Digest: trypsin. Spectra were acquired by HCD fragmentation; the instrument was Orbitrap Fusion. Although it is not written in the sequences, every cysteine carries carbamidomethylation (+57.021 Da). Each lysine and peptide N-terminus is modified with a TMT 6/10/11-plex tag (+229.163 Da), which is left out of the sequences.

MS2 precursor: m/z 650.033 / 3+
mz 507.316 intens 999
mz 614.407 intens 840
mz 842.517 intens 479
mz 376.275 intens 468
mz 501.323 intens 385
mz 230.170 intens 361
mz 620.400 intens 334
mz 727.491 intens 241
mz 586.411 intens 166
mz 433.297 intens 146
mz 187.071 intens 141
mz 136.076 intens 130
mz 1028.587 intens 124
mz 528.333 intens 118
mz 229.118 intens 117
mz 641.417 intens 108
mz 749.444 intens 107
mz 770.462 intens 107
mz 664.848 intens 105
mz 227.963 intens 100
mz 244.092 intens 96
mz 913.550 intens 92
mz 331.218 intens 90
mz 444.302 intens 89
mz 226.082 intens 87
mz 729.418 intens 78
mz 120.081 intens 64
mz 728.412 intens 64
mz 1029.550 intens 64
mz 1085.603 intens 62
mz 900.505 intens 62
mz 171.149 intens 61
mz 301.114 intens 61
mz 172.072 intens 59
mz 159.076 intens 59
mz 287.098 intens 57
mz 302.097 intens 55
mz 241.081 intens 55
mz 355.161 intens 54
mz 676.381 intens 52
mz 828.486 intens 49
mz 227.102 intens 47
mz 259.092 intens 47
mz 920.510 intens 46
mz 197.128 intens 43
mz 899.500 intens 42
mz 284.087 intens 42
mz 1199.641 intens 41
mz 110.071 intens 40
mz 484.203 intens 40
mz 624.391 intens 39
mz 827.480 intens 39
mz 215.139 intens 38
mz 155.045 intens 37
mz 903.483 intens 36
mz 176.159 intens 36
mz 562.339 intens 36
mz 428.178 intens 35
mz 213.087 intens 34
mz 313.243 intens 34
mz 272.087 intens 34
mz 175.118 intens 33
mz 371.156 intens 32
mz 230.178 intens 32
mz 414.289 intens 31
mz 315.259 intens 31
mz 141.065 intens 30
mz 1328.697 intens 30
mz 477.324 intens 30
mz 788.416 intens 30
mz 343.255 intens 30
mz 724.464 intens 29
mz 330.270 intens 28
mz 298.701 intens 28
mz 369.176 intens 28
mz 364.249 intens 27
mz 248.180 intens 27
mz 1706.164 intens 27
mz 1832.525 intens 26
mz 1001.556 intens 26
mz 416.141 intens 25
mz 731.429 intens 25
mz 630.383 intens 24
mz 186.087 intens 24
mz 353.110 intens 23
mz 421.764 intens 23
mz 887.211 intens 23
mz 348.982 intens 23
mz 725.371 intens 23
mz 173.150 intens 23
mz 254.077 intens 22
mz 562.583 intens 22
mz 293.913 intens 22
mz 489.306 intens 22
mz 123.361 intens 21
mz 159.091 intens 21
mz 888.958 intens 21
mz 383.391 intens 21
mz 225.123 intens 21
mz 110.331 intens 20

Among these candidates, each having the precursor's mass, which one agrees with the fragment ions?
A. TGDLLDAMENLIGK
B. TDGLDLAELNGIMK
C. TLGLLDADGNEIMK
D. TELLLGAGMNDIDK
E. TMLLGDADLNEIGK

Which one? C, TLGLLDADGNEIMK. Match counts for b and y ions: 3 for A, 5 for B, 16 for C, 2 for D and 3 for E.

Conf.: 0.99
Peaks accounted for: {"376.275": "y1", "507.316": "y2", "620.400": "y3", "749.444": "y4", "920.510": "y6", "331.218": "b1", "444.302": "b2", "501.323": "b3", "614.407": "b4", "727.491": "b5", "842.517": "b6", "913.550": "b7", "1028.587": "b8", "1085.603": "b9", "1199.641": "b10", "1328.697": "b11", "489.306": "y2-H2O", "731.429": "y4-H2O", "903.483": "y6-NH3", "586.411": "a4", "159.076": "int DA-CO", "172.072": "int GN", "187.071": "int DA", "226.082": "int NE-H2O", "229.118": "int LD", "244.092": "int NE", "287.098": "int DGN", "301.114": "int GNE", "302.097": "int DAD", "416.141": "int DGNE", "230.170": "whole tag"}